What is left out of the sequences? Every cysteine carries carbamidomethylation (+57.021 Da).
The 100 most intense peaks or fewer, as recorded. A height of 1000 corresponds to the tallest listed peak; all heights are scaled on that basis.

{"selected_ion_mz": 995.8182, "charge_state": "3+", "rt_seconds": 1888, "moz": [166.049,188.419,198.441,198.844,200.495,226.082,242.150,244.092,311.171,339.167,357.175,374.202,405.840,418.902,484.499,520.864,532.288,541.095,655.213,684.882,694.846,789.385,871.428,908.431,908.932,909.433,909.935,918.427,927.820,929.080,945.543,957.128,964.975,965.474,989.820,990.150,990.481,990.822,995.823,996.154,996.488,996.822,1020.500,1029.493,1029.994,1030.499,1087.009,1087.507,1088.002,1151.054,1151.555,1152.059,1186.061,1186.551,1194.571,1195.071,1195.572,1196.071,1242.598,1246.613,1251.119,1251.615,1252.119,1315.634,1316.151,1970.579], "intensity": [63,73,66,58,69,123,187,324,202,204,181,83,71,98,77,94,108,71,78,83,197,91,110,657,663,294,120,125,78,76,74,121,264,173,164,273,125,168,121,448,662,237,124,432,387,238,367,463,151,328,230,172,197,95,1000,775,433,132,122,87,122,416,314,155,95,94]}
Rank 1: ENLQLSKDEIPNSESINREAGETQQR (almost certain, 99%)
Matched intensity: 70%
Bonds covered: 13 of 25
Source protein: Protein translocase subunit SecA (secA, A5F9W6)
Position in protein: 1039-1064
Organism: Flavobacterium johnsoniae
Stretches of unproven order: E1-N2, P11-E14, S15-R18, A20-E22, T23-R26
Interpreted peaks: 226.08 = b2-H2O, 242.15 = internal LQ, 244.09 = b2, 339.17 = b3-H2O, 357.18 = b3, 532.29 = y4, 694.85 = y12^2+, 789.39 = y7, 908.43 = y16^2+, 908.93 = y16^2+ iso1, 909.43 = y16^2+ iso2, 909.94 = y16^2+ iso3, 918.43 = y8, 964.98 = y17^2+, 965.47 = y17^2+ iso1, 989.82 = parent-H2O^3+, 990.15 = parent-H2O^3+ iso1, 990.48 = parent-H2O^3+ iso2, 990.82 = parent-H2O^3+ iso3, 995.82 = parent^3+, 1029.49 = y18^2+, 1029.99 = y18^2+ iso1, 1030.50 = y18^2+ iso2, 1087.01 = y19^2+, 1087.51 = y19^2+ iso1, 1088.00 = y19^2+ iso2, 1151.05 = y20^2+, 1151.56 = y20^2+ iso1, 1152.06 = y20^2+ iso2, 1186.06 = y21-NH3^2+, 1194.57 = y21^2+, 1195.07 = y21^2+ iso1, 1195.57 = y21^2+ iso2, 1196.07 = y21^2+ iso3, 1242.60 = y22-NH3^2+, 1251.12 = y22^2+

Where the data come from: This sample is of Flavobacterium johnsoniae UW101 origin. The sample: strain: UW101; extract: SDS-PAGE gel bands, trypsin digest. For digestion, trypsin was used. The mass spectrometer used for acquisition was Orbitrap Fusion Lumos.